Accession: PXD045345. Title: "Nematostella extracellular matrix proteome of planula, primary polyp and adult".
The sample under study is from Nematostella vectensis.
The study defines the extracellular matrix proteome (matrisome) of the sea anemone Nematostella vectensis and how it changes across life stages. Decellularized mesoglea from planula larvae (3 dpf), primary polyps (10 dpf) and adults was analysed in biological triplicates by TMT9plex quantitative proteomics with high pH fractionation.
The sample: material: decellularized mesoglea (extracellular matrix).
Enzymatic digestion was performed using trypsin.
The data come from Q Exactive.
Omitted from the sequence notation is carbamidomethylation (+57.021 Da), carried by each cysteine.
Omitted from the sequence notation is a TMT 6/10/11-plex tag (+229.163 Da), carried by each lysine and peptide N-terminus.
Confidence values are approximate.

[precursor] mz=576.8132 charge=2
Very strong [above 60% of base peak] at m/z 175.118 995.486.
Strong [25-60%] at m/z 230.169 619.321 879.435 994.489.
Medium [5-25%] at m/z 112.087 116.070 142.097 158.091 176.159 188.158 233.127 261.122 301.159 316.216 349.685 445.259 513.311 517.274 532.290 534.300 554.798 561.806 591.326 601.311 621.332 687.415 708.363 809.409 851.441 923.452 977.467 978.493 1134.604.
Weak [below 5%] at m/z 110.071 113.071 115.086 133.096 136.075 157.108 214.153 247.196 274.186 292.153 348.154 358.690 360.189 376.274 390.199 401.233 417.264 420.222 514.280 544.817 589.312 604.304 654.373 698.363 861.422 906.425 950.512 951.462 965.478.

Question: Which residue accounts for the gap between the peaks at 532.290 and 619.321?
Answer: The gap is 87.031, which matches serine (S), residue mass 87.032.

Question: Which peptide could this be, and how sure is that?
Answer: NTSSPYVR - 99%

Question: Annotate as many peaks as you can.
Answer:
112.087 imm(R-NH3)
136.075 imm(Y)
157.108 y1-H2O
158.091 y1-NH3
175.118 y1
230.169 cleaved tag
233.127 int. PY-CO
261.122 int. PY
274.186 y2
316.216 a1
348.154 int. SPY
360.189 int. PYV
417.264 a2
420.222 y3-NH3
445.259 b2
514.280 b3-H2O
517.274 y4-NH3
532.290 b3
534.300 y4
591.326 a4
601.311 b4-H2O
604.304 y5-NH3
619.321 b4
621.332 y5
698.363 b5-H2O
708.363 y6
809.409 y7
851.441 a6
861.422 b6-H2O
879.435 b6